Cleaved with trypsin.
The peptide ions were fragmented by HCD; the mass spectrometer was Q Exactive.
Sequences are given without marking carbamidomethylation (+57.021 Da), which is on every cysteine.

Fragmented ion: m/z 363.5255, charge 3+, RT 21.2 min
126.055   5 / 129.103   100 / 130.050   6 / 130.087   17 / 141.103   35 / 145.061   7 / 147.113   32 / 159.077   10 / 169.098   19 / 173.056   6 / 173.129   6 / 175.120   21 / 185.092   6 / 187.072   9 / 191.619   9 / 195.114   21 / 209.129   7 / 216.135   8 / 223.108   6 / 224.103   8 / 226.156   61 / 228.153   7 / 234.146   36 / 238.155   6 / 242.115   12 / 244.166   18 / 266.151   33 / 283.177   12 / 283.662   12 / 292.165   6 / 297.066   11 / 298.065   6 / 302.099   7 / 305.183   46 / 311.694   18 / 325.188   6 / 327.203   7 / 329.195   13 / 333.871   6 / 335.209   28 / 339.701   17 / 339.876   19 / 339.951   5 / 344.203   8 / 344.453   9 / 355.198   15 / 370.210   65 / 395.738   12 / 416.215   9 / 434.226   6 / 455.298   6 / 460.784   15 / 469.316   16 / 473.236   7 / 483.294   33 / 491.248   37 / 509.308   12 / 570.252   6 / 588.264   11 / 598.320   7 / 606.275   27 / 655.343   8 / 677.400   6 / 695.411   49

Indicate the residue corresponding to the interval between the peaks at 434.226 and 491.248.
The gap is 57.022, which matches glycine (G), residue mass 57.021.

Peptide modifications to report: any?
Yes. On the peptide: deamidation on N6.

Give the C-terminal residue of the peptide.
Lysine (K).

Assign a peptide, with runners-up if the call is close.
KPSGLN[Deamidated]GEASK, 0.99

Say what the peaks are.
m/z 129.10: y1-H2O
m/z 130.09: y1-NH3
m/z 147.11: y1
m/z 209.13: b2-NH3
m/z 216.14: y2-H2O
m/z 224.10: internal-PSG-H2O
m/z 226.16: b2
m/z 234.15: y2
m/z 242.12: internal-PSG
m/z 302.10: internal-N[Deamidated]GE
m/z 305.18: y3
m/z 355.20: internal-PSGL
m/z 370.21: b4
m/z 416.22: y4-H2O
m/z 434.23: y4
m/z 455.30: a5
m/z 473.24: y5-H2O
m/z 483.29: b5
m/z 491.25: y5
m/z 588.26: y6-H2O
m/z 598.32: b6
m/z 606.28: y6
m/z 655.34: b7

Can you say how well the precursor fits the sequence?
The theoretical m/z is 363.5243, which gives an error of +3.4 ppm.